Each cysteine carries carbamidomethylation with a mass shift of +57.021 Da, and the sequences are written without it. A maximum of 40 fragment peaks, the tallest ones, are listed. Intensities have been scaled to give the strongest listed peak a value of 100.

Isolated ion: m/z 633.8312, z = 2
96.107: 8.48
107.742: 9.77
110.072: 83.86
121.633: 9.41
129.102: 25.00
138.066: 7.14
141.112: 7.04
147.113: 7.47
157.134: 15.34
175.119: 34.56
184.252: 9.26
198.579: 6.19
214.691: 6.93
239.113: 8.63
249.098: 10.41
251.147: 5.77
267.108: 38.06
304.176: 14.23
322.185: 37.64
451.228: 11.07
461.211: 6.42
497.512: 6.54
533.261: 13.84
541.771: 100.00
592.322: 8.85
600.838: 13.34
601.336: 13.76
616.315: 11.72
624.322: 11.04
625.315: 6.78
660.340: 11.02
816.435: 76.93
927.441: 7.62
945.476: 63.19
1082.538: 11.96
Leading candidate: ALHEGVNNGTVR
Confidence: 90%
Chemical formula: C52H87N19O18
Calculated monoisotopic mass: 1265.6476 Da
Share of listed intensity explained: 75%
Cleavages seen: 5 of 11
Observed mass: 1265.648 Da
Order not fixed by the main ion series: A1-L2, G5-V6, N7-V11
Fragment ions:
110.07 imm H
157.13 a(2)
175.12 y(1)
239.11 internal-HE-CO
249.10 internal-HE-H2O
267.11 internal-HE
304.18 b(3)-H2O
322.19 b(3)
451.23 b(4)
533.26 y(10)-NH3++
541.77 y(10)++
625.32 parent-NH3++
660.34 y(6)
816.44 y(8)
945.48 y(9)
1082.54 y(10)

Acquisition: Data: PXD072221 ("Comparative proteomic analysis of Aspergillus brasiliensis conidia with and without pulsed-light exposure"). Sample species: Aspergillus brasiliensis CBS 101740. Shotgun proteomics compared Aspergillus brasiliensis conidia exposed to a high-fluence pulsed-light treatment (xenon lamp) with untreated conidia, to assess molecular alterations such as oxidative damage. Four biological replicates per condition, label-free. The sample: strain: CBS 101740; material: conidia; treatment: untreated control; dose: 0 J/cm2. Protease used: trypsin. Instrument of acquisition: Q Exactive HF.